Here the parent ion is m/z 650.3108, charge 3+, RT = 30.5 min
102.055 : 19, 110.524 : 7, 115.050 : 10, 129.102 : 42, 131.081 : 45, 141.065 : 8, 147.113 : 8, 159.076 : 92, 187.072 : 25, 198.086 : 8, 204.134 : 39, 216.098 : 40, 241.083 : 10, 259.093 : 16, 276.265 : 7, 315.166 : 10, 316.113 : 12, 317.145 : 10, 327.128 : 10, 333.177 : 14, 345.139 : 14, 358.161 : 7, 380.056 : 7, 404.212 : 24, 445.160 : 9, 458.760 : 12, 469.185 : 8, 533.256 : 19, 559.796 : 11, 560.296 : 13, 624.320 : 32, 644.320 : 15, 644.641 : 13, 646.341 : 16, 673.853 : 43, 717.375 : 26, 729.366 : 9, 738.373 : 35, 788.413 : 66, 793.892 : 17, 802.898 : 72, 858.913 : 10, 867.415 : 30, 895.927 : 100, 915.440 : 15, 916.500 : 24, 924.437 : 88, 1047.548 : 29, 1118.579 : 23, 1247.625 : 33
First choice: TGGEEEVEAMKAALEAEGK (confidence 0.99)
Mods: none | Elemental formula: C80H133N21O33S | Backbone bonds with an ion: 18 of 18 | From protein: 5,10-methylenetetrahydrofolate reductase (CPZ25_011930, A0A4P9C970) | Taxon: Eubacterium maltosivorans | Observed mass: 1947.911 Da
Identified fragments: 102.055 (Imm-E) | 115.050 (int. GG) | 129.102 (y1-H2O) | 131.081 (a2) | 141.065 (b2-H2O) | 147.113 (y1) | 159.076 (b2) | 187.072 (int. GE) | 198.086 (b3-H2O) | 204.134 (y2) | 216.098 (b3) | 241.083 (int. EE-H2O) | 259.093 (int. EE) | 315.166 (y3-H2O) | 316.113 (int. GEE) | 317.145 (a4) | 327.128 (b4-H2O) | 333.177 (y3) | 345.139 (b4) | 358.161 (int. EEV) | 404.212 (y4) | 458.760 (y9(2+)) | 533.256 (y5) | 559.796 (y11(2+)) | 560.296 (y11(2+) iso1) | 624.320 (y12(2+)) | 644.641 (parent-NH3(3+)) | 646.341 (y6) | 673.853 (y13(2+)) | 717.375 (y7) | 729.366 (y14-H2O(2+)) | 738.373 (y14(2+)) | 788.413 (y8) | 793.892 (y15-H2O(2+)) | 802.898 (y15(2+)) | 858.913 (y16-NH3(2+)) | 867.415 (y16(2+)) | 895.927 (y17(2+)) | 915.440 (y18-H2O(2+)) | 916.500 (y9) | 924.437 (y18(2+)) | 1047.548 (y10) | 1118.579 (y11) | 1247.625 (y12)

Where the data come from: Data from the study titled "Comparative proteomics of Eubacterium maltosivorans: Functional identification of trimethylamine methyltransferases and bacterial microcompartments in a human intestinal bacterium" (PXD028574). Sample organism: Eubacterium maltosivorans. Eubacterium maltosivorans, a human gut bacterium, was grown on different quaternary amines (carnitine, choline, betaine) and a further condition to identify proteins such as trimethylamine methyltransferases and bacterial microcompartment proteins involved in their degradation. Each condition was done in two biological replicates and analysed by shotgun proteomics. Sample conditions: material: cells; medium: basal medium with 2.5 g/L peptone and 2.5 g/L yeast extract; time: late exponential phase. The enzyme used for digestion was trypsin. Setup: Orbitrap Exploris 480, HCD.